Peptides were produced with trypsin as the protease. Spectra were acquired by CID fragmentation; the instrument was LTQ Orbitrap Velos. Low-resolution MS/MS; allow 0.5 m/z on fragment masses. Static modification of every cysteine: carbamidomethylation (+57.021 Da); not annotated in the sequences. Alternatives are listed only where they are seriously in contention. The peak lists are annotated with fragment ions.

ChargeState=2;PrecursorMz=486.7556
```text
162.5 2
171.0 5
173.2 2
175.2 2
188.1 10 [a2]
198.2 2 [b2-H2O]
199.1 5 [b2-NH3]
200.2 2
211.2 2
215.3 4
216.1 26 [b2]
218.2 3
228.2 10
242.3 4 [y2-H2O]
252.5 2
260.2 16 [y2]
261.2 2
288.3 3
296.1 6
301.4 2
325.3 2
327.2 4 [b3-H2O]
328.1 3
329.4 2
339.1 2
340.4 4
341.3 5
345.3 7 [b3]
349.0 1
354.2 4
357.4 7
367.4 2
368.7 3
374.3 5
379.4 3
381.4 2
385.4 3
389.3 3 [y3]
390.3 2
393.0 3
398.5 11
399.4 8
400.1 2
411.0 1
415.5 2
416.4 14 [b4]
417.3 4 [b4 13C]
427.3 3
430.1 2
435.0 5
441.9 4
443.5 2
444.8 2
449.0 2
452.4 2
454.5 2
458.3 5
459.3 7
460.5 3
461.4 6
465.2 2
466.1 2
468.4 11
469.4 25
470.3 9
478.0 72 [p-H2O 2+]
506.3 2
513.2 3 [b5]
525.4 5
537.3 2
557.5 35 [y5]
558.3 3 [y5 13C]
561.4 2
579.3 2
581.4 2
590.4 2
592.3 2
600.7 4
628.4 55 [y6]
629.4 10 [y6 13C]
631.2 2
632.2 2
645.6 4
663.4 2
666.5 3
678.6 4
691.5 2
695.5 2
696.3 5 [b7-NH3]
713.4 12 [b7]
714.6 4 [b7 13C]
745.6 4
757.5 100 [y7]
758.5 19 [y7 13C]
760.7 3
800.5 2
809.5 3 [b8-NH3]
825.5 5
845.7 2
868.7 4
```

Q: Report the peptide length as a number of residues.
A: The peptide is 9 residues long.

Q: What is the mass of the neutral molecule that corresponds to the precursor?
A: With 1.00728 as the proton mass, (m/z − 1.00728) × 2 = 971.497 Da.

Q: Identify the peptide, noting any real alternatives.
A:
- NTEAPAELK (prob. 0.99)

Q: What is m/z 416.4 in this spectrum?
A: Ion: b4. m/z: 416.4. Corresponds to the first 4 residues (NTEA), charge 1+.

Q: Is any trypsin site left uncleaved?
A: None present.

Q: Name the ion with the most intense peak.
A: The signal at m/z 757.5 corresponds to y7, namely the last 7 residues (EAPAELK), charge 1+.